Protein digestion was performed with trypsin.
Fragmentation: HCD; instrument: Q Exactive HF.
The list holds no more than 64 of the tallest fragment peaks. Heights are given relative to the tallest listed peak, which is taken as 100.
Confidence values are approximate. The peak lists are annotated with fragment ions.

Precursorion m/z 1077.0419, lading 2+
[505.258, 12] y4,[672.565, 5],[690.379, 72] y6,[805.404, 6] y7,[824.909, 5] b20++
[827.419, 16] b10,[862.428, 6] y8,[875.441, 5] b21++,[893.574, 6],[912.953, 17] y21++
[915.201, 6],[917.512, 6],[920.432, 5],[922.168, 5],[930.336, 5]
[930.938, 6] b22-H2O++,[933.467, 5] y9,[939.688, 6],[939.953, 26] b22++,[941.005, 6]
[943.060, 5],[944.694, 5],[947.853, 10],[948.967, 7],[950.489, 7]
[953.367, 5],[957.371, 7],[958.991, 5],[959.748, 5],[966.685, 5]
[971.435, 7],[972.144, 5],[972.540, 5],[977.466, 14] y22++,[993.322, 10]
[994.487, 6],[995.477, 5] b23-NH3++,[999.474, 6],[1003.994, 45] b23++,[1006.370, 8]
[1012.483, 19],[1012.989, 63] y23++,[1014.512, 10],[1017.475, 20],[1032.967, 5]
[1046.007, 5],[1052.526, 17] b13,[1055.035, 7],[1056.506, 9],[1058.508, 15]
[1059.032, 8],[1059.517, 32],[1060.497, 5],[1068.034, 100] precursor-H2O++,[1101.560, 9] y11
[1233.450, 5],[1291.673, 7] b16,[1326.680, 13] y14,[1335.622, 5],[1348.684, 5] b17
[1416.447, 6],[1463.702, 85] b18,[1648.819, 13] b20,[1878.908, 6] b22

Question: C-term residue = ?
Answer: That is lysine (K).

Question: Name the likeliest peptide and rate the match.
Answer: {"KAEGGGGGGRPGAPAAGDGKTEQK": 0.99}

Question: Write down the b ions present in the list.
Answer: b10, b13, b16, b17, b18, b20, b21, b22 and b23.